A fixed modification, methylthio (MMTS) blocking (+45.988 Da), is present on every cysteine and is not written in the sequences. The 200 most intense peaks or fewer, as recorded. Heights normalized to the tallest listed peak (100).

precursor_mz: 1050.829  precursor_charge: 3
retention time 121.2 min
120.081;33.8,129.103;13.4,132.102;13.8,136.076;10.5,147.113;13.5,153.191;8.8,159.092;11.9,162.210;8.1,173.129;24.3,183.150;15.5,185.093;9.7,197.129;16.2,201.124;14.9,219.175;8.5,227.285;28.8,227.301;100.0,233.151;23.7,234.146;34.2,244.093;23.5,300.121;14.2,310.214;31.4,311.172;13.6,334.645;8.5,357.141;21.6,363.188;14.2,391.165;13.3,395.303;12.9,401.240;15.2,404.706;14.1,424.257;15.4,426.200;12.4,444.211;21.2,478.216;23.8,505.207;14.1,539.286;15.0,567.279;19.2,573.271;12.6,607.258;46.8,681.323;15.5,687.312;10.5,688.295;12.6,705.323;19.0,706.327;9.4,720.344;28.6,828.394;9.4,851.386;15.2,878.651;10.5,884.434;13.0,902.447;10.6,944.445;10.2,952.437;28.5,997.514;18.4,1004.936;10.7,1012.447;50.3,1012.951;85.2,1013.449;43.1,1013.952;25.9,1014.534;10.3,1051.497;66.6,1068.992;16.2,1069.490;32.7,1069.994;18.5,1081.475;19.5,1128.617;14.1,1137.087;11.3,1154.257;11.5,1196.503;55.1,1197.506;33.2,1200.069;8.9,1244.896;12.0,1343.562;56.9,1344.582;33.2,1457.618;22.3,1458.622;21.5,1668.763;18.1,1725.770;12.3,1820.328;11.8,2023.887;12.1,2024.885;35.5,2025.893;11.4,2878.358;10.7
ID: TVNEFNPVIIPSN(deam)GPLNFDETMIEDESK
Assignment confidence: high
Mods: deamidation on N13 | Chemical formula: C138H212N32O50S | Calculated mass: 3149.4751 Da | Observed mass: 3149.465 Da
Peaks accounted for:
y1 147.113
y2 234.146
y3 363.188
y4 478.216
y5 607.258
y6 720.344
y7 851.386
y7^2+ 426.200
y8 952.437
y9 1081.475
y10 1196.503
y11 1343.562
y12 1457.618
y18 2023.887
y18^2+ 1012.447
y19^2+ 1068.992
b2 201.124
b4 444.211
b6 705.323
b9 1014.534
y1-H2O 129.103
b5-H2O 573.271
b6-H2O 687.312
b6-NH3 688.295
a2 173.129
internal PS 185.093
internal PV 197.129
internal NE 244.093
internal PSN(deam) 300.121
internal PVI 310.214
internal NPV 311.172
internal PSN(deam)G 357.141
internal NEF 391.165
internal NPVI 424.257
internal NEFN 505.207
internal PSN(deam)GPL 567.279
immonium F 120.081
b6 13C 706.327
y18^2+ 13C 1012.951
y18^2+ 13C2 1013.449
y18^2+ 13C3 1013.952
y19^2+ 13C 1069.490
y19^2+ 13C2 1069.994
y10 13C 1197.506
y12 13C 1458.622

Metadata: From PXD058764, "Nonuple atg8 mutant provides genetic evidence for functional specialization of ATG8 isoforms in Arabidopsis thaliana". The origin of the sample is Arabidopsis thaliana. Experimental condition: strain: Col-0; material: seedlings, 7-day-old; extract: streptavidin pull-down of biotinylated proteins, on-bead trypsin digest. The proteins were cleaved with trypsin. Spectra were acquired by HCD fragmentation; the instrument was Orbitrap Exploris 480.